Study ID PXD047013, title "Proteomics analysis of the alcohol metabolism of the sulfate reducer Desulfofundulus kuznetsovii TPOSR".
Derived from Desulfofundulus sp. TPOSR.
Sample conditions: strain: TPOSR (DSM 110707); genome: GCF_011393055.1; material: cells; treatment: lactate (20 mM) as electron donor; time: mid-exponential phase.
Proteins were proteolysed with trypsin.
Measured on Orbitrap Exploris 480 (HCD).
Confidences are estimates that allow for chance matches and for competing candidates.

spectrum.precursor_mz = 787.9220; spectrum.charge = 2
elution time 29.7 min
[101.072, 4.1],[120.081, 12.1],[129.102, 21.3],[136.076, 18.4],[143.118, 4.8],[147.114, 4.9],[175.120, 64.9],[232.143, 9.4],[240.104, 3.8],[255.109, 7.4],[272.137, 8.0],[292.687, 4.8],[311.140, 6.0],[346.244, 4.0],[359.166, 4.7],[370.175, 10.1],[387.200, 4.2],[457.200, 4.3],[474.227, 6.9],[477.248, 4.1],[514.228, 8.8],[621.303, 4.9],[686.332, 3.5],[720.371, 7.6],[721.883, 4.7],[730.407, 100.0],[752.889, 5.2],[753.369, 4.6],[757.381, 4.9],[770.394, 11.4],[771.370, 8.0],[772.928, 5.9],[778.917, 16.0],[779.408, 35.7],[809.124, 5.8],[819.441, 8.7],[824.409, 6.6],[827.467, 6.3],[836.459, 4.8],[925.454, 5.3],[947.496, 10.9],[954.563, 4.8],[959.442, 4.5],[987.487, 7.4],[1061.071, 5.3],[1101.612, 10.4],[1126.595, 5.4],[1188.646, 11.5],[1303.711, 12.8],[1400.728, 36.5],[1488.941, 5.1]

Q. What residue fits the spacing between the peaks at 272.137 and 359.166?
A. The spacing of 87.029 matches serine (S), whose residue mass is 87.032.

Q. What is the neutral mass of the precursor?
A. 1573.829 Da, obtained as 2 × (m/z − 1.00728).

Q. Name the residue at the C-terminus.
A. Arginine, i.e. R.

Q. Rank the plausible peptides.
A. DRSGLVQVVFSPDR (high)

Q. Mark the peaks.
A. 175.120 (y1) | 387.200 (y3) | 621.303 (y5) | 720.371 (y6) | 819.441 (y7) | 947.496 (y8) | 1303.711 (y12) | 730.407 (y13++) | 272.137 (b2) | 359.166 (b3) | 1101.612 (b10) | 1188.646 (b11) | 1400.728 (b13) | 370.175 (y3-NH3) | 255.109 (b2-NH3) | 778.917 (p-H2O++) | 779.408 (p-NH3++) | 101.072 (immonium Q) | 120.081 (immonium F)